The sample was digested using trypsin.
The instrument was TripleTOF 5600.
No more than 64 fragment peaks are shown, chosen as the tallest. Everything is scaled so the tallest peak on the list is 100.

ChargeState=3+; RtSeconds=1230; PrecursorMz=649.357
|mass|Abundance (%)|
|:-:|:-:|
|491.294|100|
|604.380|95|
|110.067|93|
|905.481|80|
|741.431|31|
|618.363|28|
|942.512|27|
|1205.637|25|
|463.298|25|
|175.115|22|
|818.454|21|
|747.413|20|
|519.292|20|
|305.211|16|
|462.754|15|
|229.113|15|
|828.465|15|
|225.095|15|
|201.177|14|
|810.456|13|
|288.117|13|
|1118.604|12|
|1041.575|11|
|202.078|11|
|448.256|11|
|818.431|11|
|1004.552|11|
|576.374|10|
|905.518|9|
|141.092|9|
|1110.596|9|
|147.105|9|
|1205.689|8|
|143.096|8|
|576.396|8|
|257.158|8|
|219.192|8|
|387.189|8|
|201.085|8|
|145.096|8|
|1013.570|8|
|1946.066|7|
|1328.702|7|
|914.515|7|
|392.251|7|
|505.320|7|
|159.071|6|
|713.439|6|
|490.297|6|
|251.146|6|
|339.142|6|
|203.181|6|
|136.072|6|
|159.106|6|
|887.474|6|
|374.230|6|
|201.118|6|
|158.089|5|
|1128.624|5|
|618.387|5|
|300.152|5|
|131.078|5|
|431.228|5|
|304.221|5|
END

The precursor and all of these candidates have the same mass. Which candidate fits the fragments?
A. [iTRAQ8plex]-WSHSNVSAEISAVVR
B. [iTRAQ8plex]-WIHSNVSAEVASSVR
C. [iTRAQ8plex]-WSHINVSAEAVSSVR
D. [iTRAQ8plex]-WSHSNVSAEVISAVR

Answer: B
Matches (b and y ions) = 1 for A, 15 for B, 12 for C and 1 for D.

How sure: very strong
Ions assigned:
448.256 y4
519.292 y5
618.363 y6
747.413 y7
818.431 y8
905.481 y9
1004.552 y10
1118.604 y11
1205.637 y12
491.294 b1
604.380 b2
741.431 b3
828.465 b4
942.512 b5
1041.575 b6
1128.624 b7
1328.702 b9
257.158 y2-NH3
431.228 y4-NH3
251.146 y5-H2O²⁺
887.474 y9-H2O
810.456 b4-H2O
462.754 b5-H2O²⁺
1110.596 b7-H2O
463.298 a1
576.374 a2
713.439 a3
914.515 a5
339.142 internal HSN
387.189 internal VSAE